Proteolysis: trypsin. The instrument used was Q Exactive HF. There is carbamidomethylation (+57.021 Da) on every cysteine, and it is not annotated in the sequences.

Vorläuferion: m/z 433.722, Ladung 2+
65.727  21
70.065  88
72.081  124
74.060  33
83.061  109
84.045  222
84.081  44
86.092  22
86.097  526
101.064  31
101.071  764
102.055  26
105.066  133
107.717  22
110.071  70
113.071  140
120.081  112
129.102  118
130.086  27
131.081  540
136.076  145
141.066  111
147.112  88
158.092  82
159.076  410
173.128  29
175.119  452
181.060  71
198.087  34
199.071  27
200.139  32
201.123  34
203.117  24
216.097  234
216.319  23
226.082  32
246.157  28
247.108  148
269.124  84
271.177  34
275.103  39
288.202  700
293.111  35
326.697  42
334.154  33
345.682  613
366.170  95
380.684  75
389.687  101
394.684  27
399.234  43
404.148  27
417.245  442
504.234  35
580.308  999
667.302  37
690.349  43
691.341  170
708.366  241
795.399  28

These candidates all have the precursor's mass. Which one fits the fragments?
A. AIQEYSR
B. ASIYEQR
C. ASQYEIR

C fits best. Matched b and y fragment ions: 2 for A, 4 for B and 7 for C.

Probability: 99%
Identified fragments: 580.308 = y4; 101.071 = immonium Q; 288.202 = y2; 345.682 = y5-H2O(2+); 131.081 = a2; 86.097 = immonium L/I; 175.119 = y1; 417.245 = y3; 159.076 = b2; 708.366 = y5; 216.097 = internal-SQ; 84.045 = immonium E-H2O; 691.341 = y5-NH3; 136.076 = immonium Y; 141.066 = b2-H2O; 389.687 = y6-NH3(2+); 269.124 = b3-H2O; 158.092 = y1-NH3; 399.234 = y3-H2O; 275.103 = internal-YE-H2O; 293.111 = internal-YE; 271.177 = y2-NH3; 198.087 = internal-SQ-H2O; 795.399 = y6; 102.055 = immonium E